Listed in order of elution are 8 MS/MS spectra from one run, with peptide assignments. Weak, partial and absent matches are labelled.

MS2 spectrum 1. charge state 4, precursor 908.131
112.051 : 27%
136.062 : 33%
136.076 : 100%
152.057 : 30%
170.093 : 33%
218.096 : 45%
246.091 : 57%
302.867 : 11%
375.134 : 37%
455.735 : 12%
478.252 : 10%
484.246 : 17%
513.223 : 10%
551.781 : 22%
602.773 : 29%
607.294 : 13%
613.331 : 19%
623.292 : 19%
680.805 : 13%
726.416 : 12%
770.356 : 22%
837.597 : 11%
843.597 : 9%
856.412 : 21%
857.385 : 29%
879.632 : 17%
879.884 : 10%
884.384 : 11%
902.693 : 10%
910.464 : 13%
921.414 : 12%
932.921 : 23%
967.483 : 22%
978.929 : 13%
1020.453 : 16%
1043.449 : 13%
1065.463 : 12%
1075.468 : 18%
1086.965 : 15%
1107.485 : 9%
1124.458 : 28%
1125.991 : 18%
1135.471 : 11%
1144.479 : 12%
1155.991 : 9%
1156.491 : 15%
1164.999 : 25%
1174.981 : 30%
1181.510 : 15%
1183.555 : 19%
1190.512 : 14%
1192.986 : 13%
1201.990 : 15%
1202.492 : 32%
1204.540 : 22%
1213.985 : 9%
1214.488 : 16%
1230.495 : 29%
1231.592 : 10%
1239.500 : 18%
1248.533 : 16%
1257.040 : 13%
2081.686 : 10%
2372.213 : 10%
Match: RLLDDISNGY[Phospho]DDSEDGGHTLGDPSYSYETTEK
Posterior probability: 50%
Alternative assignments: RLLDDISNGYDDS[Phospho]EDGGHTLGDPSYSYETTEK (35%); RLLDDIS[Phospho]NGYDDSEDGGHTLGDPSYSYETTEK (15%)
Protein's organism: Homo sapiens
Neutral mass: 3628.495 Da
Peak annotations, taking the likeliest candidate:
112.051 : 27% ?
136.062 : 33% ?
136.076 : 100% imm Y
152.057 : 30% ?
170.093 : 33% ?
218.096 : 45% ?
246.091 : 57% ?
302.867 : 11% ?
375.134 : 37% ?
455.735 : 12% b8-17^2
478.252 : 10% y4
484.246 : 17% b9-17^2
513.223 : 10% ?
551.781 : 22% ?
602.773 : 29% y10^2
607.294 : 13% y5
613.331 : 19% b5
623.292 : 19% ?
680.805 : 13% ?
726.416 : 12% b6
770.356 : 22% y6
837.597 : 11% ?
843.597 : 9% ?
856.412 : 21% ?
857.385 : 29% y7
879.632 : 17% ?
879.884 : 10% ?
884.384 : 11% y16-17^2
902.693 : 10% ?
910.464 : 13% b8-17
921.414 : 12% y17^2
932.921 : 23% ?
967.483 : 22% b9-17
978.929 : 13% y18^2
1020.453 : 16% y8
1043.449 : 13% y19^2
1065.463 : 12% ?
1075.468 : 18% ?
1086.965 : 15% y20^2
1107.485 : 9% y9
1124.458 : 28% ?
1125.991 : 18% ?
1135.471 : 11% y21-18^2
1144.479 : 12% y21^2
1155.991 : 9% ?
1156.491 : 15% ?
1164.999 : 25% ?
1174.981 : 30% ?
1181.510 : 15% ?
1183.555 : 19% ?
1190.512 : 14% ?
1192.986 : 13% y22-18^2
1201.990 : 15% y22^2
1202.492 : 32% y22^2 13C
1204.540 : 22% y10
1213.985 : 9% ?
1214.488 : 16% ?
1230.495 : 29% ?
1231.592 : 10% ?
1239.500 : 18% ?
1248.533 : 16% ?
1257.040 : 13% ?
2081.686 : 10% ?
2372.213 : 10% ?

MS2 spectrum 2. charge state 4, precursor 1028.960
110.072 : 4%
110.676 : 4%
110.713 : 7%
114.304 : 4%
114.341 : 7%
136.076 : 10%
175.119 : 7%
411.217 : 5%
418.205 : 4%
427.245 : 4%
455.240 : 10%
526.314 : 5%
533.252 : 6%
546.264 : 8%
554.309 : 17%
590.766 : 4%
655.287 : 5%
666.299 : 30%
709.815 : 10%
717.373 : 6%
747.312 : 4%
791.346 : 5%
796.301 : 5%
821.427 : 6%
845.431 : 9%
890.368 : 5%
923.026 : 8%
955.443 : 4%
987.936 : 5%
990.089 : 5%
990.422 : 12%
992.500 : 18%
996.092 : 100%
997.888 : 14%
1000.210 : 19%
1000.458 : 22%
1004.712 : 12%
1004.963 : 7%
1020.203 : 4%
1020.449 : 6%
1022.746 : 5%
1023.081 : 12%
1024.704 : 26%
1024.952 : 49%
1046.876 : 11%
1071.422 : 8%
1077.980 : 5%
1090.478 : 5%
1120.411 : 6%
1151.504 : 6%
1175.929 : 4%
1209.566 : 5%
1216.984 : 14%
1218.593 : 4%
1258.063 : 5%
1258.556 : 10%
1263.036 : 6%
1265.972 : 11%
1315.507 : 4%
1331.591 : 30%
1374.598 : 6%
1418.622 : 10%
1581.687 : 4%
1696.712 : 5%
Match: QS[Phospho]PDHPTVGAGVLHITENGPTEVDYSPSDMQDSSLSHK
Posterior probability: 35%
Alternative assignments: QSPDHPTVGAGVLHIT[Phospho]ENGPTEVDYSPSDMQDSSLSHK (10%); QSPDHPT[Phospho]VGAGVLHITENGPTEVDYSPSDMQDSSLSHK (10%)
Neutral mass: 4111.811 Da
Peak annotations, taking the likeliest candidate:
110.072 : 4% imm H
110.676 : 4% ?
110.713 : 7% ?
114.304 : 4% ?
114.341 : 7% ?
136.076 : 10% imm Y
175.119 : 7% ?
411.217 : 5% ?
418.205 : 4% ?
427.245 : 4% ?
455.240 : 10% ?
526.314 : 5% ?
533.252 : 6% ?
546.264 : 8% ?
554.309 : 17% ?
590.766 : 4% ?
655.287 : 5% ?
666.299 : 30% y12^2
709.815 : 10% y13^2
717.373 : 6% ?
747.312 : 4% ?
791.346 : 5% y14^2
796.301 : 5% ?
821.427 : 6% ?
845.431 : 9% ?
890.368 : 5% ?
923.026 : 8% ?
955.443 : 4% ?
987.936 : 5% ?
990.089 : 5% ?
990.422 : 12% ?
992.500 : 18% ?
996.092 : 100% ?
997.888 : 14% ?
1000.210 : 19% ?
1000.458 : 22% ?
1004.712 : 12% ?
1004.963 : 7% ?
1020.203 : 4% ?
1020.449 : 6% ?
1022.746 : 5% ?
1023.081 : 12% ?
1024.704 : 26% precursor-17^4
1024.952 : 49% precursor-17^4 13C
1046.876 : 11% ?
1071.422 : 8% ?
1077.980 : 5% ?
1090.478 : 5% y20^2
1120.411 : 6% ?
1151.504 : 6% ?
1175.929 : 4% ?
1209.566 : 5% ?
1216.984 : 14% ?
1218.593 : 4% ?
1258.063 : 5% b24-17^2
1258.556 : 10% b24-17^2 13C
1263.036 : 6% ?
1265.972 : 11% ?
1315.507 : 4% ?
1331.591 : 30% y12
1374.598 : 6% ?
1418.622 : 10% y13
1581.687 : 4% y14
1696.712 : 5% y15

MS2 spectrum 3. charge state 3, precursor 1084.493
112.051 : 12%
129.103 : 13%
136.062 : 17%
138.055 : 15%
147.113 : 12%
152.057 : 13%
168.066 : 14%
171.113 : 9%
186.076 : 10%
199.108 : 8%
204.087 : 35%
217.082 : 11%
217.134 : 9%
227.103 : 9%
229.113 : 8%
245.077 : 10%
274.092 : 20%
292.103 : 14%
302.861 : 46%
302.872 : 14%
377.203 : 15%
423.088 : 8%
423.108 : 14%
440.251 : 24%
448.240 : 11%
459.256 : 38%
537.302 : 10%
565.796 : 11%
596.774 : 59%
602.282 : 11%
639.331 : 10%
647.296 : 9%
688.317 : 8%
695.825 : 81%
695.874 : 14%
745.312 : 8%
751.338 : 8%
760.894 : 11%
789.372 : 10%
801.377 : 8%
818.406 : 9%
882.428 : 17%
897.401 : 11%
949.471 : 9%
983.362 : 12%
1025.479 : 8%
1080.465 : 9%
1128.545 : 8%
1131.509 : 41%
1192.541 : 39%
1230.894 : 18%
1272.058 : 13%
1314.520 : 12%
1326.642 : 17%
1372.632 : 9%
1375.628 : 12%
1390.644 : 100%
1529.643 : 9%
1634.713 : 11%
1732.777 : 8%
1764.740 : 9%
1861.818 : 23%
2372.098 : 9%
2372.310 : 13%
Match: KLES[Phospho]PPPSTNPFLEDEPTPEM[Oxidation]EELATEK
Posterior probability: 90%
Alternative assignments: KLESPPPS[Phospho]TNPFLEDEPTPEM[Oxidation]EELATEK (5%)
Mods: phosphorylation on S4 and oxidation on M21
Backbone bonds with an ion: 10 of 27
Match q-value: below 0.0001
Protein's organism: Homo sapiens
Neutral mass: 3250.457 Da
Peak annotations, taking the likeliest candidate:
112.051 : 12% ?
129.103 : 13% y1-18
136.062 : 17% ?
138.055 : 15% ?
147.113 : 12% y1
152.057 : 13% ?
168.066 : 14% ?
171.113 : 9% internal PT-28
186.076 : 10% ?
199.108 : 8% internal PT
204.087 : 35% ?
217.082 : 11% internal ED-28
217.134 : 9% ?
227.103 : 9% internal EP
229.113 : 8% ?
245.077 : 10% internal ED
274.092 : 20% ?
292.103 : 14% ?
302.861 : 46% ?
302.872 : 14% ?
377.203 : 15% y3
423.088 : 8% ?
423.108 : 14% ?
440.251 : 24% b4-98
448.240 : 11% y4
459.256 : 38% ?
537.302 : 10% b5-98
565.796 : 11% b11-98^2
596.774 : 59% y10^2
602.282 : 11% internal PFLED
639.331 : 10% b12-98^2
647.296 : 9% y11^2
688.317 : 8% b12^2
695.825 : 81% y12^2
695.874 : 14% b13-98^2
745.312 : 8% internal PEM[Oxidation]EEL
751.338 : 8% y13-18^2
760.894 : 11% ?
789.372 : 10% ?
801.377 : 8% ?
818.406 : 9% ?
882.428 : 17% b16-98^2
897.401 : 11% ?
949.471 : 9% ?
983.362 : 12% ?
1025.479 : 8% ?
1080.465 : 9% ?
1128.545 : 8% y10-64
1131.509 : 41% b10
1192.541 : 39% y10
1230.894 : 18% ?
1272.058 : 13% ?
1314.520 : 12% ?
1326.642 : 17% y12-64
1372.632 : 9% y12-18
1375.628 : 12% b12
1390.644 : 100% y12
1529.643 : 9% ?
1634.713 : 11% y14
1732.777 : 8% b15
1764.740 : 9% ?
1861.818 : 23% b16
2372.098 : 9% ?
2372.310 : 13% ?

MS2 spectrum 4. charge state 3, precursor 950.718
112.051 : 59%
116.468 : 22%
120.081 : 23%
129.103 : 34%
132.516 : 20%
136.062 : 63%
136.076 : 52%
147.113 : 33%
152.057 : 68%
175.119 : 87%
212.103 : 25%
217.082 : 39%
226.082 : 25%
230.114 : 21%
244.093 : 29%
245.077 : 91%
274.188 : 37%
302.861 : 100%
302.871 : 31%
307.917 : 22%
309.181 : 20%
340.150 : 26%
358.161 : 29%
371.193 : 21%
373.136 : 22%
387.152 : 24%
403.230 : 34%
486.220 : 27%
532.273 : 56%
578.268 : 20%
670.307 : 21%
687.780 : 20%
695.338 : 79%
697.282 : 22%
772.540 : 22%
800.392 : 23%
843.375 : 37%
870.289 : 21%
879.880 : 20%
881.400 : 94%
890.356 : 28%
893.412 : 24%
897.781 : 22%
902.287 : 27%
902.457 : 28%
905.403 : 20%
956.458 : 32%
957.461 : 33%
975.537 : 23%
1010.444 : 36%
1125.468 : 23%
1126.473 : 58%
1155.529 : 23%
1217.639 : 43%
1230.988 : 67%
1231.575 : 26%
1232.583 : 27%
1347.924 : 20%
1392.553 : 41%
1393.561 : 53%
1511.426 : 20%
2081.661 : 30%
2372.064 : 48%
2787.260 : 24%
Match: DELNEELIQEESS[Phospho]EDEGEYEEVR
Posterior probability: 55%
Alternative assignments: DELNEELIQEES[Phospho]SEDEGEYEEVR (45%)
Protein's organism: Homo sapiens
Neutral mass: 2849.132 Da
Peak annotations, taking the likeliest candidate:
112.051 : 59% ?
116.468 : 22% ?
120.081 : 23% ?
129.103 : 34% ?
132.516 : 20% ?
136.062 : 63% ?
136.076 : 52% imm Y
147.113 : 33% ?
152.057 : 68% ?
175.119 : 87% y1
212.103 : 25% ?
217.082 : 39% a2
226.082 : 25% ?
230.114 : 21% ?
244.093 : 29% ?
245.077 : 91% b2
274.188 : 37% y2
302.861 : 100% ?
302.871 : 31% ?
307.917 : 22% ?
309.181 : 20% ?
340.150 : 26% b3-18
358.161 : 29% b3
371.193 : 21% internal IQE
373.136 : 22% internal NEE
387.152 : 24% internal QEE
403.230 : 34% y3
486.220 : 27% internal ELNE
532.273 : 56% y4
578.268 : 20% ?
670.307 : 21% ?
687.780 : 20% ?
695.338 : 79% y5
697.282 : 22% ?
772.540 : 22% ?
800.392 : 23% ?
843.375 : 37% b7
870.289 : 21% ?
879.880 : 20% ?
881.400 : 94% y7
890.356 : 28% ?
893.412 : 24% ?
897.781 : 22% ?
902.287 : 27% ?
902.457 : 28% ?
905.403 : 20% ?
956.458 : 32% b8
957.461 : 33% b8 13C
975.537 : 23% ?
1010.444 : 36% y8
1125.468 : 23% y9
1126.473 : 58% ?
1155.529 : 23% ?
1217.639 : 43% ?
1230.988 : 67% ?
1231.575 : 26% ?
1232.583 : 27% ?
1347.924 : 20% ?
1392.553 : 41% ?
1393.561 : 53% ?
1511.426 : 20% ?
2081.661 : 30% ?
2372.064 : 48% ?
2787.260 : 24% ?

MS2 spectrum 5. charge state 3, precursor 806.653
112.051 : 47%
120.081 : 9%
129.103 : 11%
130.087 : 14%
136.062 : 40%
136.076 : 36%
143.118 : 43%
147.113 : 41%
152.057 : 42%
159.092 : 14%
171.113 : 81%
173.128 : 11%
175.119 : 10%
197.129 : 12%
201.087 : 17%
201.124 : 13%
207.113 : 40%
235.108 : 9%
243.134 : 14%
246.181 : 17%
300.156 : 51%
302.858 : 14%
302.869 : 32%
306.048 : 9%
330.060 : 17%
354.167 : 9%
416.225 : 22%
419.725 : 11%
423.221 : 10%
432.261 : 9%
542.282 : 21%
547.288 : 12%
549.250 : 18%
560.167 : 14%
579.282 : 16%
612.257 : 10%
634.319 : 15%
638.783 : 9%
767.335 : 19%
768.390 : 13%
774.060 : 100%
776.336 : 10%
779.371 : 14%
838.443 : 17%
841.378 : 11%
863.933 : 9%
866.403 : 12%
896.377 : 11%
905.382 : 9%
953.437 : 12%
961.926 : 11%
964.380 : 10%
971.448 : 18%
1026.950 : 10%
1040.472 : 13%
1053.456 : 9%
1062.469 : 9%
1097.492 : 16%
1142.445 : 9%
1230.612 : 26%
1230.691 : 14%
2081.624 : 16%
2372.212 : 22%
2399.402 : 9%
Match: VAELEEEQS[Phospho]QGSSS[Phospho]YSDWVK
Posterior probability: 60%
Alternative assignments: VAELEEEQS[Phospho]QGS[Phospho]SSYSDWVK (35%)
Protein's organism: Homo sapiens
Neutral mass: 2416.937 Da
Peak annotations, taking the likeliest candidate:
112.051 : 47% ?
120.081 : 9% ?
129.103 : 11% y1-18
130.087 : 14% y1-17
136.062 : 40% ?
136.076 : 36% imm Y
143.118 : 43% a2
147.113 : 41% y1
152.057 : 42% ?
159.092 : 14% imm W
171.113 : 81% b2
173.128 : 11% ?
175.119 : 10% ?
197.129 : 12% ?
201.087 : 17% ?
201.124 : 13% ?
207.113 : 40% ?
235.108 : 9% ?
243.134 : 14% ?
246.181 : 17% y2
300.156 : 51% b3
302.858 : 14% ?
302.869 : 32% ?
306.048 : 9% ?
330.060 : 17% ?
354.167 : 9% ?
416.225 : 22% ?
419.725 : 11% ?
423.221 : 10% ?
432.261 : 9% y3
542.282 : 21% b5
547.288 : 12% y4
549.250 : 18% y10-98^2
560.167 : 14% ?
579.282 : 16% ?
612.257 : 10% ?
634.319 : 15% y5
638.783 : 9% ?
767.335 : 19% ?
768.390 : 13% ?
774.060 : 100% ?
776.336 : 10% ?
779.371 : 14% y6-18
838.443 : 17% ?
841.378 : 11% ?
863.933 : 9% ?
866.403 : 12% y7-98
896.377 : 11% ?
905.382 : 9% ?
953.437 : 12% y8-98
961.926 : 11% ?
964.380 : 10% y7
971.448 : 18% ?
1026.950 : 10% ?
1040.472 : 13% y9-98
1053.456 : 9% ?
1062.469 : 9% ?
1097.492 : 16% y10-98
1142.445 : 9% ?
1230.612 : 26% ?
1230.691 : 14% ?
2081.624 : 16% ?
2372.212 : 22% ?
2399.402 : 9% ?

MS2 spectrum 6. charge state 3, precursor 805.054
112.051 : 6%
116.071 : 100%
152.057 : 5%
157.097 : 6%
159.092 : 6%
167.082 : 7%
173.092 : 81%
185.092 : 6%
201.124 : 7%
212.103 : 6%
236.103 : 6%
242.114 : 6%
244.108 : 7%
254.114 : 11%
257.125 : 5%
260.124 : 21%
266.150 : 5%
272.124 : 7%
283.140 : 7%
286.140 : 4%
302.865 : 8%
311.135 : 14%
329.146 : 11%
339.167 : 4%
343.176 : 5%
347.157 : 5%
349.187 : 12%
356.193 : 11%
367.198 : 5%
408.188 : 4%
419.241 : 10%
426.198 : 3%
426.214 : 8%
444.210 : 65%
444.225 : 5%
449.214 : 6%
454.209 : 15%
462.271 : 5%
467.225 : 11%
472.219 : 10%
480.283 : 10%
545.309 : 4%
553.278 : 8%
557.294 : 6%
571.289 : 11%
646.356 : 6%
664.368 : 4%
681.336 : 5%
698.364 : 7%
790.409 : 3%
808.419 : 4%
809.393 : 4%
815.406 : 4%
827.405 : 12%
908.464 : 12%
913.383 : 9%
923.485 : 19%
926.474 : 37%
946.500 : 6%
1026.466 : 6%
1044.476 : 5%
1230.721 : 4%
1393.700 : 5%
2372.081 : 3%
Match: EVGWVQQVPNATT[Phospho]PPATLPSSGP
Posterior probability: 85%
Alternative assignments: EVGWVQQVPNAT[Phospho]TPPATLPSSGP (15%)
Mods: phosphorylation on T13
Backbone bonds with an ion: 12 of 22
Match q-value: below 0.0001
Protein's organism: Homo sapiens
Neutral mass: 2412.140 Da
Peak annotations, taking the likeliest candidate:
112.051 : 6% ?
116.071 : 100% y1
152.057 : 5% ?
157.097 : 6% internal VG
159.092 : 6% imm W
167.082 : 7% internal PS-18
173.092 : 81% y2
185.092 : 6% internal PS
201.124 : 7% a2
212.103 : 6% internal PN
236.103 : 6% ?
242.114 : 6% y3-18
244.108 : 7% internal GW
254.114 : 11% internal PSS-18
257.125 : 5% internal QQ
260.124 : 21% y3
266.150 : 5% internal PPA
272.124 : 7% internal PSS
283.140 : 7% internal PNA
286.140 : 4% b3
302.865 : 8% ?
311.135 : 14% ?
329.146 : 11% y4-18
339.167 : 4% ?
343.176 : 5% internal VGW
347.157 : 5% y4
349.187 : 12% ?
356.193 : 11% internal VQQ
367.198 : 5% internal PPAT
408.188 : 4% ?
419.241 : 10% ?
426.198 : 3% y5-18
426.214 : 8% ?
444.210 : 65% y5
444.225 : 5% a4
449.214 : 6% ?
454.209 : 15% b4-18
462.271 : 5% ?
467.225 : 11% ?
472.219 : 10% b4
480.283 : 10% internal PPATL
545.309 : 4% ?
553.278 : 8% b5-18
557.294 : 6% y6
571.289 : 11% b5
646.356 : 6% ?
664.368 : 4% ?
681.336 : 5% b6-18
698.364 : 7% ?
790.409 : 3% ?
808.419 : 4% y9-18
809.393 : 4% b7-18
815.406 : 4% ?
827.405 : 12% b7
908.464 : 12% b8-18
913.383 : 9% ?
923.485 : 19% y10
926.474 : 37% b8
946.500 : 6% ?
1026.466 : 6% ?
1044.476 : 5% ?
1230.721 : 4% ?
1393.700 : 5% ?
2372.081 : 3% ?

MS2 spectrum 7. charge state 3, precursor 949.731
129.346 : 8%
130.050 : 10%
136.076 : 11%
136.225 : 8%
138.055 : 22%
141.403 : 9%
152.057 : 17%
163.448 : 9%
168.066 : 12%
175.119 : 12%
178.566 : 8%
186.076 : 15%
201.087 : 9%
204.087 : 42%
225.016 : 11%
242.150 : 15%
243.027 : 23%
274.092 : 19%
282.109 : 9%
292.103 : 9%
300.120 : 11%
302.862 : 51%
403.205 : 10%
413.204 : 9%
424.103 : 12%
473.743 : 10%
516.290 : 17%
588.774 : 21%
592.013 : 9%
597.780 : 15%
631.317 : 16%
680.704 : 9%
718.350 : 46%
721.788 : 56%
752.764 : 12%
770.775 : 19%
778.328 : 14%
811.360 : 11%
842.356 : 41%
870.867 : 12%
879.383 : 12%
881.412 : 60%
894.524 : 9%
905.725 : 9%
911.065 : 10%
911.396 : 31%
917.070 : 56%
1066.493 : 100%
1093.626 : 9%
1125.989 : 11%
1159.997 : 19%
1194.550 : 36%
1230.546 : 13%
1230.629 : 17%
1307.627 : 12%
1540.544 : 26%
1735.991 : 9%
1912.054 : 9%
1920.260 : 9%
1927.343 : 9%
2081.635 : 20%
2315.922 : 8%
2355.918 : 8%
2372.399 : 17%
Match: S[Phospho]STLS[Phospho]PTDFDSLEIQGQYSDINNR
Posterior probability: 35%
Alternative assignments: SS[Phospho]TLS[Phospho]PTDFDSLEIQGQYSDINNR (10%); SSTLS[Phospho]PTDFDS[Phospho]LEIQGQYSDINNR (10%); S[Phospho]STLSPTDFDS[Phospho]LEIQGQYSDINNR (10%)
Neutral mass: 2846.171 Da
Peak annotations, taking the likeliest candidate:
129.346 : 8% ?
130.050 : 10% ?
136.076 : 11% imm Y
136.225 : 8% ?
138.055 : 22% ?
141.403 : 9% ?
152.057 : 17% ?
163.448 : 9% ?
168.066 : 12% ?
175.119 : 12% y1
178.566 : 8% ?
186.076 : 15% ?
201.087 : 9% ?
204.087 : 42% ?
225.016 : 11% ?
242.150 : 15% ?
243.027 : 23% ?
274.092 : 19% ?
282.109 : 9% ?
292.103 : 9% ?
300.120 : 11% ?
302.862 : 51% ?
403.205 : 10% y3
413.204 : 9% ?
424.103 : 12% ?
473.743 : 10% ?
516.290 : 17% y4
588.774 : 21% y10-18^2
592.013 : 9% ?
597.780 : 15% y10^2
631.317 : 16% y5
680.704 : 9% ?
718.350 : 46% y6
721.788 : 56% ?
752.764 : 12% ?
770.775 : 19% ?
778.328 : 14% ?
811.360 : 11% ?
842.356 : 41% ?
870.867 : 12% ?
879.383 : 12% ?
881.412 : 60% y7
894.524 : 9% ?
905.725 : 9% ?
911.065 : 10% ?
911.396 : 31% ?
917.070 : 56% precursor-98^3
1066.493 : 100% y9
1093.626 : 9% ?
1125.989 : 11% ?
1159.997 : 19% ?
1194.550 : 36% y10
1230.546 : 13% ?
1230.629 : 17% ?
1307.627 : 12% y11
1540.544 : 26% b13
1735.991 : 9% ?
1912.054 : 9% ?
1920.260 : 9% ?
1927.343 : 9% ?
2081.635 : 20% ?
2315.922 : 8% ?
2355.918 : 8% ?
2372.399 : 17% ?

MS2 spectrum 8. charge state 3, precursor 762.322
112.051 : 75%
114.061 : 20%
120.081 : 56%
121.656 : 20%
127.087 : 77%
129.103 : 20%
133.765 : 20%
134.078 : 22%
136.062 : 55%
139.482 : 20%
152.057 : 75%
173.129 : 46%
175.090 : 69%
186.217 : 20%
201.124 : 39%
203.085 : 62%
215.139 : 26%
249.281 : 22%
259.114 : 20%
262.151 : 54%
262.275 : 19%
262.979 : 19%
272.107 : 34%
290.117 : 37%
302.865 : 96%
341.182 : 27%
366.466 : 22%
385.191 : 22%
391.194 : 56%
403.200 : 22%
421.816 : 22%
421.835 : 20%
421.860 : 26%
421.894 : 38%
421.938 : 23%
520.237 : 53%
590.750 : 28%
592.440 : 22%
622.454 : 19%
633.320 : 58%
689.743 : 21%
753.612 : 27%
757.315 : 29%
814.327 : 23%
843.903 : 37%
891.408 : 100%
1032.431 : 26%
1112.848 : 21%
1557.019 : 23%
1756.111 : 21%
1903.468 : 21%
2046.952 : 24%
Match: AMSIASILT[Phospho]NT[Phospho]MEELEESR
Posterior probability: 85%
Alternative assignments: AMSIAS[Phospho]ILT[Phospho]NTMEELEESR (5%); AMSIAS[Phospho]ILTNT[Phospho]MEELEESR (5%)
Mods: phosphorylation on T9 and phosphorylation on T11
Backbone bonds with an ion: 8 of 18
Protein's organism: Homo sapiens
Neutral mass: 2283.944 Da
Peak annotations, taking the likeliest candidate:
112.051 : 75% ?
114.061 : 20% ?
120.081 : 56% ?
121.656 : 20% ?
127.087 : 77% ?
129.103 : 20% ?
133.765 : 20% ?
134.078 : 22% ?
136.062 : 55% ?
139.482 : 20% ?
152.057 : 75% ?
173.129 : 46% ?
175.090 : 69% a2
186.217 : 20% ?
201.124 : 39% ?
203.085 : 62% b2
215.139 : 26% ?
249.281 : 22% ?
259.114 : 20% ?
262.151 : 54% y2
262.275 : 19% ?
262.979 : 19% ?
272.107 : 34% b3-18
290.117 : 37% b3
302.865 : 96% ?
341.182 : 27% ?
366.466 : 22% ?
385.191 : 22% b4-18
391.194 : 56% y3
403.200 : 22% b4
421.816 : 22% ?
421.835 : 20% ?
421.860 : 26% ?
421.894 : 38% ?
421.938 : 23% ?
520.237 : 53% y4
590.750 : 28% ?
592.440 : 22% ?
622.454 : 19% ?
633.320 : 58% y5
689.743 : 21% ?
753.612 : 27% ?
757.315 : 29% y12-98^2
814.327 : 23% ?
843.903 : 37% ?
891.408 : 100% y7
1032.431 : 26% ?
1112.848 : 21% ?
1557.019 : 23% ?
1756.111 : 21% ?
1903.468 : 21% ?
2046.952 : 24% ?

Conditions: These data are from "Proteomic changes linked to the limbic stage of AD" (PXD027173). Sample source (organism): Homo sapiens. The sample: material: brain tissue, entorhinal cortex; clinical group: Alzheimer's disease (Braak stage III-IV); extract: Fe(III)-IMAC phosphopeptide enrichment. Proteins were proteolysed with trypsin. Fragmentation by HCD; spectra measured on Q Exactive HF.